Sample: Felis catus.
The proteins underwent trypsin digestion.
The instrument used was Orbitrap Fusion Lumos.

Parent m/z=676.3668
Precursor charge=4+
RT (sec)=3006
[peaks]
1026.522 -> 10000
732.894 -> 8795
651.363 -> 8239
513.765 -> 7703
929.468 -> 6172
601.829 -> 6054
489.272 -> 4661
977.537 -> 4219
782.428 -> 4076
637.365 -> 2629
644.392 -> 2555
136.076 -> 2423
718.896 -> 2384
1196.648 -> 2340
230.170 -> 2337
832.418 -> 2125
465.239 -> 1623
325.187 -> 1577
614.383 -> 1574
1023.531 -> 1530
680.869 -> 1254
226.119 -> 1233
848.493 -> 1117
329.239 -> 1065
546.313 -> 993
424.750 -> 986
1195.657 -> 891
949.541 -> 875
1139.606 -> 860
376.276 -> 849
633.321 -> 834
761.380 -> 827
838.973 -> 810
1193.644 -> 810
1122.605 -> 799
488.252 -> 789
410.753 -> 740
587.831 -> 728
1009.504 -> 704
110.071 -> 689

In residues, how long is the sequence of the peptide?
The peptide is 22 residues long.

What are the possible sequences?
AK[+229.1629]GQPHEPQVYVLPPAQEELSR
Match confidence: firm

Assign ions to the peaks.
633.321: y5
761.380: y6 +Q
832.418: y7 +A
929.468: y8 +P
465.239: y8²⁺
1026.522: y9 +P
513.765: y9²⁺
1139.606: y10 +L
614.383: b4
848.493: b6 +PH
424.750: b6²⁺
977.537: b7 +E
489.272: b7²⁺
601.829: b9²⁺ +PQ
651.363: b10²⁺ +V
732.894: b11²⁺ +Y
782.428: b12²⁺ +V
838.973: b13²⁺ +L
1009.504: y9-NH3
949.541: a7
226.119: int QP
325.187: int PQV
488.252: int PQVY
110.071: H immonium
136.076: Y immonium
230.170: whole tag

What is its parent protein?
IgG constant region (A0A291NHF4), residues 255 to 276; the same sequence is also encoded elsewhere (other genes: 12).